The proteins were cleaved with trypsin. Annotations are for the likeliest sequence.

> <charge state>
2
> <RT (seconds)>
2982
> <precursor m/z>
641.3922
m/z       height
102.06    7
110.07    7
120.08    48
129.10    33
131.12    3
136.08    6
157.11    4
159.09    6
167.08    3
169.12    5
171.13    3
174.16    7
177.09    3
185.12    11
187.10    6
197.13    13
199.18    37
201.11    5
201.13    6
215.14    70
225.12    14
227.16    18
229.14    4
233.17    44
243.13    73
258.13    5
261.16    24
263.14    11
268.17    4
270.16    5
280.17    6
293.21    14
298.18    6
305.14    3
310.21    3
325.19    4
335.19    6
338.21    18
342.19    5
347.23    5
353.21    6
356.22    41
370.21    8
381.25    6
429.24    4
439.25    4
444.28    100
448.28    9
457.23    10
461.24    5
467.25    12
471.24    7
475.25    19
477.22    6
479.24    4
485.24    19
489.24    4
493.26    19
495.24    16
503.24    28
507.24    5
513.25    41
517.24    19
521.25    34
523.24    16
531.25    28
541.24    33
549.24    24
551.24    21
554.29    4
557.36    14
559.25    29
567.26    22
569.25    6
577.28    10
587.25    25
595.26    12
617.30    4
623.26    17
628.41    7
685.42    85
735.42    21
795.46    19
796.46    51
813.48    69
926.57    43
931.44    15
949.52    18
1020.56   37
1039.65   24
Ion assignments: 347.23 = y3; 444.28 = y4; 557.36 = y5; 628.41 = y6; 685.42 = y7; 813.48 = y8; 926.57 = y9; 1039.65 = y10; 243.13 = b2; 356.22 = b3; 796.46 = y8-NH3; 225.12 = b2-H2O; 338.21 = b3-H2O; 102.06 = a1; 215.14 = a2; 280.17 = int LPS-H2O; 298.18 = int LPS; 370.21 = int IQGA
Ranking: {"EILIQGALPSIK": 0.99}
Modified residues: none
Theoretical neutral mass: 1280.7704 Da
Explained intensity: 39%
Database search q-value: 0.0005